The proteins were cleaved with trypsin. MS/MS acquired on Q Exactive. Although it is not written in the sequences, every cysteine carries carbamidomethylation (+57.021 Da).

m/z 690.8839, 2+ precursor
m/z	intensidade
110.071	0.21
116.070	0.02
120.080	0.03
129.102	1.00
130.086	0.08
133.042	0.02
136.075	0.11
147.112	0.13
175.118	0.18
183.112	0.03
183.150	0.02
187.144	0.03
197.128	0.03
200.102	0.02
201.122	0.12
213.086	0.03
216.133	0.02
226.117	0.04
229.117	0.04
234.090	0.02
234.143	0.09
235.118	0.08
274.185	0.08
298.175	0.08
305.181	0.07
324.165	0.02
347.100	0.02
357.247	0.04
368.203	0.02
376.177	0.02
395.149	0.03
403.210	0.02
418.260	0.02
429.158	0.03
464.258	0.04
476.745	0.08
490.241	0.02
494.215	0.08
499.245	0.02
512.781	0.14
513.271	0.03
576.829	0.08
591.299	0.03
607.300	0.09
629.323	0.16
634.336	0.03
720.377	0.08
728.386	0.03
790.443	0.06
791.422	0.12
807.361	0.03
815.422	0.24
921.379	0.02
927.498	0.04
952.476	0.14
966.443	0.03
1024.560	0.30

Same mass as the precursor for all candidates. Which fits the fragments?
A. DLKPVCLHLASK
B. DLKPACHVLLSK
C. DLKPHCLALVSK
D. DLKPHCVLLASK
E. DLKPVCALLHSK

D, namely DLKPHCVLLASK.

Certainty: 99%
Fragment matches:
110.07: imm. H
129.10: y1-H2O+
130.09: y1-NH3+
133.04: imm. C(cam)
147.11: y1+
201.12: a2+
216.13: y2-H2O+
229.12: b2+
234.14: y2+
305.18: y3+
376.18: b6++
395.15: internal PHC
418.26: y4+
464.26: y8++
494.22: internal PHCV
512.78: y9++
576.83: y10++
607.30: internal PHCVL
720.38: internal PHCVLL
790.44: y7+
927.50: y8+
1024.56: y9+